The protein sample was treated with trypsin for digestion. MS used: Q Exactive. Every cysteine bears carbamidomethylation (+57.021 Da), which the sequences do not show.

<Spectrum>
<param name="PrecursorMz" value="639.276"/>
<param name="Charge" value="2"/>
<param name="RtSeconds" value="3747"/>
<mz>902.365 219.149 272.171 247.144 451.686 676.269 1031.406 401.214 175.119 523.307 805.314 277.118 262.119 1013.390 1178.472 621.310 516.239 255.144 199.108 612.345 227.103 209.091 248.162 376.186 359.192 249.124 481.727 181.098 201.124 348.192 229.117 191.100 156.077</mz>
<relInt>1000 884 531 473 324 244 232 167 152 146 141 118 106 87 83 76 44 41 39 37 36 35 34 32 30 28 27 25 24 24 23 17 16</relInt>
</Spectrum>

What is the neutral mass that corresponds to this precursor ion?
1276.537 Da, from (m/z − 1.00728) × 2.

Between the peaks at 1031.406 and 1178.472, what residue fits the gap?
The step is 147.066; phenylalanine (F) has residue mass 147.068 and matches it.

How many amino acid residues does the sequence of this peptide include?
The peptide has 10 residues.

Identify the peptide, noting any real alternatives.
VFEPECDEPR (very strong, 99%)

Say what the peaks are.
* 175.119 = y1+
* 199.108 = EP-CO internal
* 209.091 = EP-H2O internal
* 219.149 = a2+
* 227.103 = EP internal
* 247.144 = b2+
* 249.124 = FE-CO internal
* 255.144 = y2-NH3+
* 272.171 = y2+
* 277.118 = FE internal
* 348.192 = a3+
* 376.186 = b3+
* 401.214 = y3+
* 451.686 = y7++
* 516.239 = y4+
* 676.269 = y5+
* 805.314 = y6+
* 902.365 = y7+
* 1013.390 = y8-H2O+
* 1031.406 = y8+
* 1178.472 = y9+

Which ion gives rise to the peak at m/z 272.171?
mz=272.171; ion=y2+; description=the last 2 residues (PR), charge 1+

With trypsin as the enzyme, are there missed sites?
Zero.

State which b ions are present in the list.
b2 and b3.

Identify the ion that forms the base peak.
Ion y7+ is the peak at m/z 902.365: the last 7 residues (PECDEPR), charge 1+.